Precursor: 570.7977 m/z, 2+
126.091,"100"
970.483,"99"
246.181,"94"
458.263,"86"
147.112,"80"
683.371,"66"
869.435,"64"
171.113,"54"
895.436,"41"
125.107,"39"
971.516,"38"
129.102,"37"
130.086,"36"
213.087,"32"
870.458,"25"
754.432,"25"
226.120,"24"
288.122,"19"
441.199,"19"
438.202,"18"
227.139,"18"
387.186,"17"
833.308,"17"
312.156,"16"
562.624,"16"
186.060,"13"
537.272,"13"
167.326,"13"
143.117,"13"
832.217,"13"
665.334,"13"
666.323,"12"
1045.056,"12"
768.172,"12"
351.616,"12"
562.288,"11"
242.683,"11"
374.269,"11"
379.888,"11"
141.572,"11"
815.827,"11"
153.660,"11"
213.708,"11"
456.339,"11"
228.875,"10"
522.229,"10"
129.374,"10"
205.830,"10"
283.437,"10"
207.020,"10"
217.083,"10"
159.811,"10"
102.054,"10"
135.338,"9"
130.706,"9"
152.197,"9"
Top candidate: [+42.0106]-KTDAPQPDVK (99%)
Chemical formula: C49H81N13O18
Precursor error: -1.2 ppm
Matched intensity: 53%
Backbone bonds with an ion: 7 of 9
Source protein: Calnexin (CANX, P27824)
Precursor neutral mass: 1139.581 Da
Residues whose order the peaks leave open: P5-Q6, P7-D8
Peak assignments: 147.11 -> y1; 246.18 -> y2; 458.26 -> y4; 683.37 -> y6; 869.44 -> y8; 970.48 -> y9; 171.11 -> b1; 387.19 -> b3; 129.10 -> y1-H2O; 130.09 -> y1-NH3; 441.20 -> b4-NH3; 143.12 -> a1; 562.29 -> parent-NH3 2+; 213.09 -> PD internal; 217.08 -> TD internal; 226.12 -> PQ internal; 312.16 -> PDV internal

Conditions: Sample: Homo sapiens. Digestion enzyme: trypsin. Method used for fragmentation: HCD.